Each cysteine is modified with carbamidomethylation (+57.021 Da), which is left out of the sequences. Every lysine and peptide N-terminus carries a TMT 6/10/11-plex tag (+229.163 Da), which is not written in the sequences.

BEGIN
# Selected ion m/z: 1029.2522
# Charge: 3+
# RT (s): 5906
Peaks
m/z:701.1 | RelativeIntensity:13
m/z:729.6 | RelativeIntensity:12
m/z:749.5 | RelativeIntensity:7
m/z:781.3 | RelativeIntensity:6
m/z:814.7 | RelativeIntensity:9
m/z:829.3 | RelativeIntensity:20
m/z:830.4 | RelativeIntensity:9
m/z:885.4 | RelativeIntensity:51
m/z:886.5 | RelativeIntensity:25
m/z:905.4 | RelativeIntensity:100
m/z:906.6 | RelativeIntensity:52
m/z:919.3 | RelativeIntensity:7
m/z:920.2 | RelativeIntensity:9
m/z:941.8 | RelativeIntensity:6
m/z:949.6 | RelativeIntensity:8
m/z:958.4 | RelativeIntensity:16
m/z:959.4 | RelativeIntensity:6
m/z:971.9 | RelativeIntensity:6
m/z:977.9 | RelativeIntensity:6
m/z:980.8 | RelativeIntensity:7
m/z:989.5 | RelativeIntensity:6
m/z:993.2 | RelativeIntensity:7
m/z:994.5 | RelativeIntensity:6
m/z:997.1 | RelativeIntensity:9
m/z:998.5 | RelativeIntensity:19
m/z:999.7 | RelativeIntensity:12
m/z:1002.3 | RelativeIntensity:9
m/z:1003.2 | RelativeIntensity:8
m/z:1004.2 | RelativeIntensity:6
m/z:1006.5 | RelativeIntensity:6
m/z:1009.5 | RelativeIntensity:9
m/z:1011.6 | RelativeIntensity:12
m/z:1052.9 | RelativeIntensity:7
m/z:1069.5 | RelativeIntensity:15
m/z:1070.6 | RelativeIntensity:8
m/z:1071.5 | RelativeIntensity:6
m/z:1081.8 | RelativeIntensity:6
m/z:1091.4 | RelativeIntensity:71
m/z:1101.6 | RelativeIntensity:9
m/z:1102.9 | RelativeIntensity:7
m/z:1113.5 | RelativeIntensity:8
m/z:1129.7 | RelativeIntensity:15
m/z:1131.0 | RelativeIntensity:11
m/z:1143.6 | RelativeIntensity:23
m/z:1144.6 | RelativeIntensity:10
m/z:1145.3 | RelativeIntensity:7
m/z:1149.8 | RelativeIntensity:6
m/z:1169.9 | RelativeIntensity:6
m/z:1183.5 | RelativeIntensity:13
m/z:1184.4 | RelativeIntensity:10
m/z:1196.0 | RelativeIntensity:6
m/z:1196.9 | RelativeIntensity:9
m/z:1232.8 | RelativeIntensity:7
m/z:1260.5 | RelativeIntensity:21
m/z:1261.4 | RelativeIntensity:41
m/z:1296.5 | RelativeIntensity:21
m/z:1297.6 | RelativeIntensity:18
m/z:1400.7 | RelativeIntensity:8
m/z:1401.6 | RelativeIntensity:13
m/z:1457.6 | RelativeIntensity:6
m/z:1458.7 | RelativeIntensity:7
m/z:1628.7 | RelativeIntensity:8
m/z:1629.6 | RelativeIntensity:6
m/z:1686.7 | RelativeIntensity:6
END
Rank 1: SYAVVGVPPDIMGIGPAYAIPVALEK
Match probability: 90%
Error: +0.3 ppm
Explained intensity: 48%
Backbone bonds with an ion: 8 of 25
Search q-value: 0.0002
Observed mass: 3084.735 Da
Order not fixed by the main ion series: S1-V7, P8-M12, G13-I14, P16-A17, P21-K26
Matched peaks: 905.4 -> b7, 1091.4 -> y19++, 906.6 -> b7 isotope, 885.4 -> y6, 886.5 -> y6 isotope, 998.5 -> y7, 1069.5 -> y8, 701.1 -> y11++, 999.7 -> y7 isotope, 814.7 -> y14++ or b14++, 1009.5 -> b18++, 1101.6 -> b20++, 1400.7 -> y11, 1628.7 -> b14, 1070.6 -> y8 isotope, 1458.7 -> b12, 1232.8 -> y9, 1629.6 -> b14 isotope

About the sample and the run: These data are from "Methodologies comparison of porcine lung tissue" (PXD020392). Species of origin: Sus scrofa domesticus. Recorded for this sample: material: lung tissue; tmt mix: control and hydrogen sulfide inhalation lung samples; fraction: fraction 4. The proteins underwent trypsin digestion. Instrument: Orbitrap Fusion Lumos (fragmentation by CID). The fragment scans are low resolution (about ±0.5 m/z).